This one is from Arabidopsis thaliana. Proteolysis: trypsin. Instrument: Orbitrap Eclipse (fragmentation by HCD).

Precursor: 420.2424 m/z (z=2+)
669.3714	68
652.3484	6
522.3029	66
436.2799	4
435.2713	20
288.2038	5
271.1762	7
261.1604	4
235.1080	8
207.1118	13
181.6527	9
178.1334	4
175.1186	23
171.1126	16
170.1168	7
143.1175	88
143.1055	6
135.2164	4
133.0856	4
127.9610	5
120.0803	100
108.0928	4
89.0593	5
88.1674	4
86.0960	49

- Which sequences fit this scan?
  GLFSFLR
Certainty: near certain, 99%
Alternatives: nothing close

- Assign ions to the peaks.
  86.10 -> imm L/I | 120.08 -> imm F | 143.12 -> a2 | 171.11 -> b2 | 175.12 -> y1 | 207.11 -> internal FS-CO | 235.11 -> internal FS | 261.16 -> internal LF | 271.18 -> y2-NH3 | 288.20 -> y2 | 435.27 -> y3 | 522.30 -> y4 | 652.35 -> y5-NH3 | 669.37 -> y5